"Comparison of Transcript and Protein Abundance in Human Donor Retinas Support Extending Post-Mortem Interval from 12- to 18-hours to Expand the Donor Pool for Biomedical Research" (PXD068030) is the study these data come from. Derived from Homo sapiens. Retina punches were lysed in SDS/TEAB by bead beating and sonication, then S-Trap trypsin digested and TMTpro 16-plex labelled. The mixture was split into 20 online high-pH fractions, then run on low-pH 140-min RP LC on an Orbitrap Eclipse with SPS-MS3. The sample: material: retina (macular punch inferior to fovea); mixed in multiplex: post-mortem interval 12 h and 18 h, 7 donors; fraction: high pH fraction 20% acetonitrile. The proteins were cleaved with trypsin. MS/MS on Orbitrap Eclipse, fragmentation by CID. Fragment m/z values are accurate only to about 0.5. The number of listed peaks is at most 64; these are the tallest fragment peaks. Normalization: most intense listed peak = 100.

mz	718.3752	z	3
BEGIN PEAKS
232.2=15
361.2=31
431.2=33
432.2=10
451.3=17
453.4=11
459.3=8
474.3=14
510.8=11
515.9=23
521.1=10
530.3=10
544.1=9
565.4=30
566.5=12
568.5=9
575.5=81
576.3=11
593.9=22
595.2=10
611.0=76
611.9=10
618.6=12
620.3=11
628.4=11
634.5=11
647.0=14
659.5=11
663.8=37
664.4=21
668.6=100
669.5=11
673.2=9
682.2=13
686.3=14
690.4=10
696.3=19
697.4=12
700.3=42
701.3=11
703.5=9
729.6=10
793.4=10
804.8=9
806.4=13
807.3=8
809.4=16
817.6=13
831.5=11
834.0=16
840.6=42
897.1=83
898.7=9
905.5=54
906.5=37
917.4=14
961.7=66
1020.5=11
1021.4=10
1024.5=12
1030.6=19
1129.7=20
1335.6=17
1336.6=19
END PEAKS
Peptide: (+304.21)-GEETPVIVGSALC(+47.98)ALEGR - 0.90
Intensity explained: 45%; Bond coverage: 11 of 17; Protein: Elongation factor Tu, mitochondrial (TUFM, P49411); Residues: 213-230; Taxon: Homo sapiens; Neutral mass: 2152.104 Da; Residues the ladder does not order: G1-E3, T4-P5, S10-A11, C13-A14, G17-R18
Labelled peaks:
| m/z | ion |
|---|---|
| 232.2 | y2 |
| 361.2 | y3 |
| 474.3 | y4 |
| 565.4 | b8^2+ |
| 593.9 | b9^2+ |
| 620.3 | b3 |
| 628.4 | b10-H2O^2+ |
| 659.5 | y13-H2O^2+ |
| 663.8 | b11-H2O^2+ |
| 668.6 | y13^2+ |
| 673.2 | b11^2+ |
| 696.3 | y6 |
| 703.5 | b4-H2O |
| 729.6 | b12^2+ |
| 809.4 | y7 |
| 840.6 | b14^2+ |
| 897.1 | b15^2+ |
| 917.4 | b6 |
| 961.7 | b16^2+ |
| 1024.5 | y10 |
| 1030.6 | b7 |
| 1129.7 | b8 |
| 1335.6 | y13 |